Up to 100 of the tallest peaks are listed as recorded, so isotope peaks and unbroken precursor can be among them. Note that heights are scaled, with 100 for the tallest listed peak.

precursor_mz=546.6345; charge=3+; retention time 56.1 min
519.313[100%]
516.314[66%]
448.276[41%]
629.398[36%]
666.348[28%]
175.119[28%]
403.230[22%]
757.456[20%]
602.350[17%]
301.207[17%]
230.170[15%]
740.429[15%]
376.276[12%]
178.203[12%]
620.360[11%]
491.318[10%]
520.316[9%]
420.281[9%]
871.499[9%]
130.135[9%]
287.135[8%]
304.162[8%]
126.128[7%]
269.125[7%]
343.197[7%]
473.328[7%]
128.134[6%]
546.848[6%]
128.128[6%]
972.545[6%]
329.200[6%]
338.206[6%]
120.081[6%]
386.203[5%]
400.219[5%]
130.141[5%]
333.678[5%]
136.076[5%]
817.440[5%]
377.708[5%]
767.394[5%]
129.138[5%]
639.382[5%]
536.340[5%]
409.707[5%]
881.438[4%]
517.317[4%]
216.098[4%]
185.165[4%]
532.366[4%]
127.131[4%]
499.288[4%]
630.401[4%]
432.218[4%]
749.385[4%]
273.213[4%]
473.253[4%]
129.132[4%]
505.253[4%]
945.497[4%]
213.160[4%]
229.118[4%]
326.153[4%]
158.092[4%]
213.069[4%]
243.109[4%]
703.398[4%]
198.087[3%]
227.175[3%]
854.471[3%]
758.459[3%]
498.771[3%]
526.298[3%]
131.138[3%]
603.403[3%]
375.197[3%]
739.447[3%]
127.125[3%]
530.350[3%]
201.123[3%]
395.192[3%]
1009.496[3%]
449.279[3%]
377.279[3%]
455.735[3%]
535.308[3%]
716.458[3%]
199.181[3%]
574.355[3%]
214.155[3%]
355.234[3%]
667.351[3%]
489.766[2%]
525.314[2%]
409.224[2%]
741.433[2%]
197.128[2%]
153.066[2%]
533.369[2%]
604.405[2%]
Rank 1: (+229.16)-AFAM(+15.99)TNQILVER, 0.99
Error: +0.4 ppm
Bond coverage: 11 of 11
Protein's organism: Mus musculus
Precursor neutral mass: 1636.882 Da
Stretches of unproven order: none
Fragment ions: 519.313 b3, 516.314 y4, 448.276 b2, 629.398 y5, 666.348 b4, 175.119 y1, 403.230 y3, 757.456 y6, 602.350 b4-CH4SO, 301.207 b1, 230.170 tag ion, 740.429 y6-NH3, 491.318 a3, 520.316 b3 iso1, 420.281 a2, 871.499 y7, 130.135 reporter ion, 287.135 y2-NH3, 304.162 y2, 126.128 reporter ion, 128.134 reporter ion, 128.128 reporter ion, 972.545 y8, 120.081 imm. F, 386.203 y3-NH3, 130.141 reporter ion, 817.440 b6-CH4SO, 767.394 b5, 129.138 reporter ion, 881.438 b6, 517.317 y4 iso1, 216.098 int(TN), 185.165 int(LV-CO), 127.131 reporter ion, 499.288 y4-NH3, 630.401 y5 iso1, 749.385 b5-H2O, 273.213 a1, 129.132 reporter ion, 945.497 b7-CH4SO, 213.160 int(LV), 229.118 int(VE), 158.092 y1-NH3, 243.109 int(NQ), 703.398 b5-CH4SO, 198.087 int(TN-H2O), 227.175 int(IL), 854.471 y7-NH3, 758.459 y6 iso1, 131.138 reporter ion, 739.447 y6-H2O, 127.125 reporter ion, 201.123 int(VE-CO), 1009.496 b7, 449.279 b2 iso1, 199.181 int(IL-CO), 355.234 int(QIL), 667.351 b4 iso1, 741.433 y6-NH3 iso1

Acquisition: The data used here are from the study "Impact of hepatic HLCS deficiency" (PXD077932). The biological material was derived from Mus musculus. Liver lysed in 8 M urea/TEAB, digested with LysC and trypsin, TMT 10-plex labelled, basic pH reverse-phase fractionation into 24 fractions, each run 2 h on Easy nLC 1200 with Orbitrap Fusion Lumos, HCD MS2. The enzyme used for digestion was trypsin. Peptides were fragmented with HCD and the spectra were recorded on Orbitrap Fusion Lumos.